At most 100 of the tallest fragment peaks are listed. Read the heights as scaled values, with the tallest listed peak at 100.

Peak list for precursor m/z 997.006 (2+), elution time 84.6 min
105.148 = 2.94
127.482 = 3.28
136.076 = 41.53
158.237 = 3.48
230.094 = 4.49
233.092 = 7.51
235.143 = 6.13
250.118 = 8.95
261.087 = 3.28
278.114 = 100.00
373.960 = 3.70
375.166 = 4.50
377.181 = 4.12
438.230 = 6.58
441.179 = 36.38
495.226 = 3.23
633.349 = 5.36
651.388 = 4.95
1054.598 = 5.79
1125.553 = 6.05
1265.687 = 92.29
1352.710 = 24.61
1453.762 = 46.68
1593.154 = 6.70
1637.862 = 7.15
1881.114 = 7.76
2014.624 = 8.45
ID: YNYVTSPNYLQLVSGFK [90%]
Formula: C94H137N21O27
Calculated mass: 1991.9993 Da
Explained intensity: 83%
Backbone bonds with an ion: 7 of 16
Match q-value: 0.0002
Residues whose order the peaks leave open: Y1-N2, P7-N8, Y9-V13, S14-K17
Peak identities: 278.114 b2+; 1265.687 y11+; 1453.762 y13+; 136.076 imm Y; 441.179 b3+; 1352.710 y12+; 250.118 a2+; 438.230 y4+; 1054.598 y9+; 633.349 y11++; 375.166 int(PNY); 377.181 int(NYV); 261.087 b2-NH3+

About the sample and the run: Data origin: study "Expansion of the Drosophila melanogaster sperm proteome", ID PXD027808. Sample from Drosophila melanogaster. The digesting enzyme was trypsin. The instrument was Q Exactive.